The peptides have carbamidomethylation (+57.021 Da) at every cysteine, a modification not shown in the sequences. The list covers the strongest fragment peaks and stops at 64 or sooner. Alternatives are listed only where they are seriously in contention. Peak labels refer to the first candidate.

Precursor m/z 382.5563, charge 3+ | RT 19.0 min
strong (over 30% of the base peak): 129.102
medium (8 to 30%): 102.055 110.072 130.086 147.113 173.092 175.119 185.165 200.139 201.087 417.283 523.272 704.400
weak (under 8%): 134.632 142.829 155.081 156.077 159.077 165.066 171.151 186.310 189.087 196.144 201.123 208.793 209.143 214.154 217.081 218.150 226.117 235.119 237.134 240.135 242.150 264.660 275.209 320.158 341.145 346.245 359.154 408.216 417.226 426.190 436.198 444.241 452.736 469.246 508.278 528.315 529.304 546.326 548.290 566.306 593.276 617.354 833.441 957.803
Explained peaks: Imm-E (102.055) | y1-H2O (129.102) | y1-NH3 (130.086) | y1 (147.113) | y4²⁺ (209.143) | y5-H2O²⁺ (264.660) | y2 (275.209) | y3 (346.245) | y8-H2O²⁺ (408.216) | y8²⁺ (417.226) | y4 (417.283) | y9²⁺ (452.736) | y10-NH3²⁺ (508.278) | y5-H2O (528.315) | b5 (529.304) | y5 (546.326) | y6 (617.354) | y7 (704.400) | y8 (833.441)
Best hit: IKAESAEAAKK
Certainty: high
Other contenders: nothing close
Modifications: none
Precursor mass error: +1.6 ppm
Cleavages seen: 9 of 10
Protein's organism: Homo sapiens

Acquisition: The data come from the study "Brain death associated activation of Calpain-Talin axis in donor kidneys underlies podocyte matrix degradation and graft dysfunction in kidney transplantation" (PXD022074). Taxonomy: Homo sapiens. Experimental condition: run type: fraction series; material: kidney cortex biopsy, pooled; fraction: gel slice 11. Digested with trypsin. Analysis was carried out on Q Exactive HF.